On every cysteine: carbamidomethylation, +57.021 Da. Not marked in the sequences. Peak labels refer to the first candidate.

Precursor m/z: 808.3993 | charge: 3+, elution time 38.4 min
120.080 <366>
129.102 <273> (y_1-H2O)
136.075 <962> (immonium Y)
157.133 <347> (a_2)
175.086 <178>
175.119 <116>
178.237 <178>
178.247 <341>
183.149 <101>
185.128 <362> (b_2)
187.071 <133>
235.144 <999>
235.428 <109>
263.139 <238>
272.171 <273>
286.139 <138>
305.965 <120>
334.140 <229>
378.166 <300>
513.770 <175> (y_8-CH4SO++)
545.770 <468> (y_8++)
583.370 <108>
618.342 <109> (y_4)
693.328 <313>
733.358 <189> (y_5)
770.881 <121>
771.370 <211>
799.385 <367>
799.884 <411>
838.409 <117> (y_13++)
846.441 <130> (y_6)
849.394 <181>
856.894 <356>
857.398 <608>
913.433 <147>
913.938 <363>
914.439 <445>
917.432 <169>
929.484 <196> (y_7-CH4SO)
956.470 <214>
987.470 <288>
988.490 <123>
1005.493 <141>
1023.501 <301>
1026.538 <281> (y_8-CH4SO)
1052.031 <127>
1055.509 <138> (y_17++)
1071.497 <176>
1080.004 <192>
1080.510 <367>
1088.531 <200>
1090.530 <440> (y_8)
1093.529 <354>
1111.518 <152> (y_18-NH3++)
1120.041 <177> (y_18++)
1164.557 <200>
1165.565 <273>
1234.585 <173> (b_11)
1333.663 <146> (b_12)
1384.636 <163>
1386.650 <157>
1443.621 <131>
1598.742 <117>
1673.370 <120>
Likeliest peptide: ALETGYINKEDVPM(ox)LDEWRK (90%)
Mods: oxidation on M14 | Molecular formula: C107H167N27O35S | Theoretical neutral mass: 2422.1839 Da | Error: -3.2 ppm | Explained intensity: 30%

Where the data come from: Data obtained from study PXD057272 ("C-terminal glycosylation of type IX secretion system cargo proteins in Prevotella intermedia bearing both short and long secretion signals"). The sample was taken from Prevotella intermedia ATCC 25611 = DSM 20706. The sample: strain: ATCC 25611; medium: brain-heart infusion and tryptic soy broth with hemin, vitamin K and cysteine; time: 24 h growth. Digestion was done with trypsin. How were the spectra acquired? On Orbitrap Fusion Lumos, using HCD.